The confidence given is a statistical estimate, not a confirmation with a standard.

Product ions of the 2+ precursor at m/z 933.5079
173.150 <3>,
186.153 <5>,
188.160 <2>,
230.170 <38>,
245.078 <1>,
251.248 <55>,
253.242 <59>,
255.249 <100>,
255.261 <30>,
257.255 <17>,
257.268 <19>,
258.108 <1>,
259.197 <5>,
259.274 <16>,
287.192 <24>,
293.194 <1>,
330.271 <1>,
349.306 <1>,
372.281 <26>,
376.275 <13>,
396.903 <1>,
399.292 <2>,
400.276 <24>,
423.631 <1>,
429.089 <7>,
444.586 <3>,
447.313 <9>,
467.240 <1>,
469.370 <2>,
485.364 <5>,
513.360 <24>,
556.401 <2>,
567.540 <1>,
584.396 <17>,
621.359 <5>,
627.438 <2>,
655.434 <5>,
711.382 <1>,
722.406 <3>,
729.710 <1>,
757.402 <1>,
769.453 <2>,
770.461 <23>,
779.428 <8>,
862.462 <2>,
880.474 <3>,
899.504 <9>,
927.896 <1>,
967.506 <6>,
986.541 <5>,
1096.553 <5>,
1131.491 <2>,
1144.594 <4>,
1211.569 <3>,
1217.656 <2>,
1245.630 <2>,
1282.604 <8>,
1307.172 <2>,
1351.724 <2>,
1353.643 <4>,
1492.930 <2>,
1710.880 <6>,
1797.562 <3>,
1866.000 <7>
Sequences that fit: {"[+229.1629]-GILAADESTGSM[+57.0215]AK[+229.1629]": "75%", "something else": "25%"}
Matched peaks:
* 230.170 = cleaved tag
* 258.108 = int. AAD
* 259.197 = a1
* 287.192 = b1
* 372.281 = a2
* 376.275 = y1
* 400.276 = b2
* 447.313 = y2
* 485.364 = a3
* 513.360 = b3
* 556.401 = a4
* 584.396 = b4
* 627.438 = a5
* 655.434 = b5
* 722.406 = y4
* 770.461 = b6
* 779.428 = y5
* 862.462 = y6-H2O
* 880.474 = y6
* 899.504 = b7
* 967.506 = y7
* 986.541 = b8
* 1096.553 = y8
* 1211.569 = y9
* 1282.604 = y10
* 1353.643 = y11
* 1866.000 = p

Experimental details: Sample from Cyprinodon variegatus. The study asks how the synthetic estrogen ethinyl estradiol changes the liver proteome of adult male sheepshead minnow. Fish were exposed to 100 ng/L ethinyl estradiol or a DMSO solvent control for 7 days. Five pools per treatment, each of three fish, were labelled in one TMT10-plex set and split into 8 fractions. Experimental condition: run type: fraction series; material: liver; sex: male; TMT mix: 5 ethinyl estradiol 100 ng/L pools and 5 solvent control (DMSO) pools; time: 7 days exposure. Enzyme used for proteolysis: trypsin. The mass spectrometer was LTQ Orbitrap Elite.